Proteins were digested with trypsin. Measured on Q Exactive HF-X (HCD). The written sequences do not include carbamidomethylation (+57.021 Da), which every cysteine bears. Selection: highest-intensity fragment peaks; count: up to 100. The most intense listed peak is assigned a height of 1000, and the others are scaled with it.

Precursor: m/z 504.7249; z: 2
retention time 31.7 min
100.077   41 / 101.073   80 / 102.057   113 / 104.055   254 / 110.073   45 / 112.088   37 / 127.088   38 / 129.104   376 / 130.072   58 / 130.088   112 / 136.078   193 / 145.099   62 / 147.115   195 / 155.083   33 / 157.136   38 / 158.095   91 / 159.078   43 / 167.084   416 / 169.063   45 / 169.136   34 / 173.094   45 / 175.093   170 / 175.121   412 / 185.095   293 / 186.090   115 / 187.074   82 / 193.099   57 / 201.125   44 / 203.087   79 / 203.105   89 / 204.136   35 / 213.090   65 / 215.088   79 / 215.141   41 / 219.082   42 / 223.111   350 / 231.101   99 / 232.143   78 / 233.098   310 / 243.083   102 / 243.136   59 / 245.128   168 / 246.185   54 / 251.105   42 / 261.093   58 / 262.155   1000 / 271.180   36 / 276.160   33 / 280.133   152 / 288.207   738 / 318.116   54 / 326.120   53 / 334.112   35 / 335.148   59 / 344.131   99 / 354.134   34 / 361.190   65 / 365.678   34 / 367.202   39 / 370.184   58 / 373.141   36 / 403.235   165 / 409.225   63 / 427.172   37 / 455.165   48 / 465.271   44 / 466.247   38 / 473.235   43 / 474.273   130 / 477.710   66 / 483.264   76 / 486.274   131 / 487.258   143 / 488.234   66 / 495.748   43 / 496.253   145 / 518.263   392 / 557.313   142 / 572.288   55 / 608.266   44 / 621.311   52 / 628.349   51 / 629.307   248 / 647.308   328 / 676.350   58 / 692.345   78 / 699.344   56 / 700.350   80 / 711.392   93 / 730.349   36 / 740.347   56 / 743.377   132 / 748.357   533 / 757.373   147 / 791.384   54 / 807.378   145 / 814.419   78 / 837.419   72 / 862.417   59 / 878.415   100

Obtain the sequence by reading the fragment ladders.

At charge 2+, a precursor m/z of 504.7249 gives a neutral mass of 1007.435 Da.

y ladder as read from the C-terminus, with water plus a proton (19.018) as the base:
y1 175.121: +156.103 = R
y2 288.207: +113.086 = L/I
y3 403.235: +115.028 = D
y4 518.263: +115.028 = D
y5 647.308: +129.045 = E
y6 748.357: +101.049 = T
MH+ - last y ion: 260.09 = possibly E + M (order not shown)

Combined: {260.09}TEDDLR. These steps give only the mass of each gap. Each L may be isoleucine.

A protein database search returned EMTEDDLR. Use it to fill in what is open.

The gap of 260.09 is EM, calculated 260.083.
The peptide's calculated mass is 1007.423 Da.

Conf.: 99%
Peak identities:
m/z 102.06: a1
m/z 104.06: M immonium
m/z 112.09: R-17 immonium
m/z 158.10: y1-17
m/z 175.12: y1
m/z 233.10: a2
m/z 243.08: b2-18
m/z 261.09: b2
m/z 271.18: y2-17
m/z 288.21: y2
m/z 344.13: b3-18
m/z 365.68: y6-18(2+)
m/z 403.24: y3
m/z 518.26: y4
m/z 647.31: y5
m/z 730.35: y6-18
m/z 748.36: y6